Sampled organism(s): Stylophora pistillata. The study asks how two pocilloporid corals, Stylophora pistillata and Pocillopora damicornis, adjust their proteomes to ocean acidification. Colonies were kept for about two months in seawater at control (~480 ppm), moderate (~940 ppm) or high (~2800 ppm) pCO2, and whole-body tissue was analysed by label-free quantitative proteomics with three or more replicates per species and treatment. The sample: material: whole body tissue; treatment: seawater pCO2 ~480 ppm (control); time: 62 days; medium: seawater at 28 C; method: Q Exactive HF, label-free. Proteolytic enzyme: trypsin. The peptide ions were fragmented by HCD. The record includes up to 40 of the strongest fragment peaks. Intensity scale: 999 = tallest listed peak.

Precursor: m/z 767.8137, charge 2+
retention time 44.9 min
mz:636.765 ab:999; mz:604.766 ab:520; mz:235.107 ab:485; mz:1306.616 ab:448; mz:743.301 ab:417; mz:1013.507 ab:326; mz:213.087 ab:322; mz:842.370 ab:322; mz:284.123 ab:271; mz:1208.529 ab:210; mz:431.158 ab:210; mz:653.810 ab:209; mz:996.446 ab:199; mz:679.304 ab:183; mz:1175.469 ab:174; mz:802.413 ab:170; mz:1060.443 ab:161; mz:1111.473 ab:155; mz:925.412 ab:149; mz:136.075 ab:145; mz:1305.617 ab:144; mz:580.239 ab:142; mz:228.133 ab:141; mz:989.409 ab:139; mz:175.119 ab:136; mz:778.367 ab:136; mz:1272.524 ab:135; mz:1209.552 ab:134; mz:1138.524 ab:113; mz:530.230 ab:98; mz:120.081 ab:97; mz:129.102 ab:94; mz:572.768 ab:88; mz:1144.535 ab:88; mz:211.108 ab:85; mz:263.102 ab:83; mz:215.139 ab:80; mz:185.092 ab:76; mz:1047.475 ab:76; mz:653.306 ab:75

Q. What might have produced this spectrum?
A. DFPDAM[Oxidation]VYEM[Oxidation]ER, very strong

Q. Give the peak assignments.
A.
* 636.765 = y10(2+)
* 604.766 = y10-CH4SO(2+)
* 235.107 = a2
* 743.301 = y5
* 213.087 = PD internal
* 842.370 = y6
* 284.123 = PDA internal
* 1208.529 = y10-CH4SO
* 431.158 = PDAM[Oxidation] internal
* 996.446 = y8-CH4SO
* 679.304 = y5-CH4SO
* 1175.469 = y9
* 1060.443 = y8
* 1111.473 = y9-CH4SO
* 925.412 = y7-CH4SO
* 136.075 = imm. Y
* 580.239 = y4
* 989.409 = y7
* 175.119 = y1
* 778.367 = y6-CH4SO
* 1272.524 = y10
* 530.230 = PDAM[Oxidation]V internal
* 120.081 = imm. F
* 263.102 = b2
* 185.092 = PD-CO internal

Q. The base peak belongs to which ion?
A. The peak at m/z 636.765 is the ion y10(2+), which here means the last 10 residues (PDAMVYEMER), charge 2+.

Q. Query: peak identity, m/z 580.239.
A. The ion observed at m/z 580.239 is y4. It represents the last 4 residues (EMER), charge 1+.